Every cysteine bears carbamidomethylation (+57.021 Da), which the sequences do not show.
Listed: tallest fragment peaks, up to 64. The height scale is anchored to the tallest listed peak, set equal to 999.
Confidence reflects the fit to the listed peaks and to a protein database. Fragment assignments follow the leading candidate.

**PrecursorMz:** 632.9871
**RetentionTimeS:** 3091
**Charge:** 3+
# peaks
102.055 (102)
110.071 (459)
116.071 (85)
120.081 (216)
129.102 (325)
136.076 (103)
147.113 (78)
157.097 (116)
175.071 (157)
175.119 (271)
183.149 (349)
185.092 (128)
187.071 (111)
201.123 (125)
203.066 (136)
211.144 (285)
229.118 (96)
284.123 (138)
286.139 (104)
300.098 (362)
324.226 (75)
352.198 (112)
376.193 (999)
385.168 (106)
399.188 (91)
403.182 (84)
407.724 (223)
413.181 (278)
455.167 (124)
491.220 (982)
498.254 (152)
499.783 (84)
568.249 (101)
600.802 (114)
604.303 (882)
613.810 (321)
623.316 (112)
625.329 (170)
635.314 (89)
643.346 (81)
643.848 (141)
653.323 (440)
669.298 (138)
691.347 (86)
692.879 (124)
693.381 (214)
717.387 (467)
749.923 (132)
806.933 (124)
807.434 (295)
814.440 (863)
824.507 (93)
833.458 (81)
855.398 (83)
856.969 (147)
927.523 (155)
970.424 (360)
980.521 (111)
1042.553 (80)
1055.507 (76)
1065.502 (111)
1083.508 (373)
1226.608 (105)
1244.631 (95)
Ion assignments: 110.071 [immonium H]; 175.071 [a2]; 175.119 [y1]; 183.149 [int(LP-CO)]; 201.123 [int(VT)]; 203.066 [b2]; 211.144 [int(LP)]; 229.118 [int(DL)]; 284.123 [b3-H2O]; 286.139 [int(IDG)]; 324.226 [int(LPL)]; 352.198 [int(TLH)]; 376.193 [y4]; 385.168 [b4-H2O]; 403.182 [b4]; 407.724 [y8++]; 455.167 [int(HW[Oxidation]D)]; 491.220 [y5]; 498.254 [b5-H2O]; 568.249 [int(LHW[Oxidation]D)]; 604.303 [y6]; 613.810 [y11-H2O++]; 625.329 [a6]; 635.314 [b6-H2O]; 653.323 [b6]; 691.347 [y12++]; 717.387 [y7]; 814.440 [y8]; 855.398 [b7]; 927.523 [y9]; 970.424 [b8]; 1042.553 [y10]; 1055.507 [a9]; 1065.502 [b9-H2O]; 1083.508 [b9]; 1226.608 [y11-H2O]; 1244.631 [y11]
Potential peptides:
* DSVTLHW[Oxidation]DLPLIDGGSR, probability 90%
PTMs: oxidation on W7 | Precursor error: +0.9 ppm | From protein: Titin (TTN, Q8WZ42) | Observed mass: 1895.939 Da | Order not shown by the fragments: D1-S2, V3-T4, G14-S16

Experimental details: This one is from Homo sapiens. Recorded for this sample: material: right atrium biopsy; clinical group: mitral valve regurgitation; fraction: 12. For digestion, trypsin was used. The measurements used Q Exactive as the mass spectrometer and HCD for fragmentation.